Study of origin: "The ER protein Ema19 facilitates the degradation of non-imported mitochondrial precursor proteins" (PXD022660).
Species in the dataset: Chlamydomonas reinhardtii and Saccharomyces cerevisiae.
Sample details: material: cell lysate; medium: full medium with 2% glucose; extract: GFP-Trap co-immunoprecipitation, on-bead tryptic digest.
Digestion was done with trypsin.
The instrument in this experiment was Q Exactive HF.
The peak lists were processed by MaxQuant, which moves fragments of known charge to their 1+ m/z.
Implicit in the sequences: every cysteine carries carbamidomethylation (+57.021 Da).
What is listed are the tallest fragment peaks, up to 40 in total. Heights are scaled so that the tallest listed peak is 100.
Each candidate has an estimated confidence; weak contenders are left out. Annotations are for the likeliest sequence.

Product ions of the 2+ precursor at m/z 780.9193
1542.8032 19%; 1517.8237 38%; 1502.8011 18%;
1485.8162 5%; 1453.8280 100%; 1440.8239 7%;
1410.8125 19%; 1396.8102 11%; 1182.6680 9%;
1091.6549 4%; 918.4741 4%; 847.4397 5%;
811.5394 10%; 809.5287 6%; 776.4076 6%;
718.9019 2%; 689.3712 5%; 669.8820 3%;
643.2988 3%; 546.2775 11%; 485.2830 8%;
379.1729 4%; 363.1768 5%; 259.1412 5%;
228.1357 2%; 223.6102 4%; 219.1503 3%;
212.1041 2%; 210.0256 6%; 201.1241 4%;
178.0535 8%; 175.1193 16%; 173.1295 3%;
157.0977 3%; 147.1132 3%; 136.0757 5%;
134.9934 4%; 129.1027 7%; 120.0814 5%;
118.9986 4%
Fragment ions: 175.1193 (y1) | 259.1412 (y2-NH3)
Likeliest peptide: [Carbamyl]-AGGSSSAVVSNLVLTR
Estimated confidence: 0.30
Also possible: RMWLVDSQGLVTR, 0.10
More than one sequence is compatible with the scan.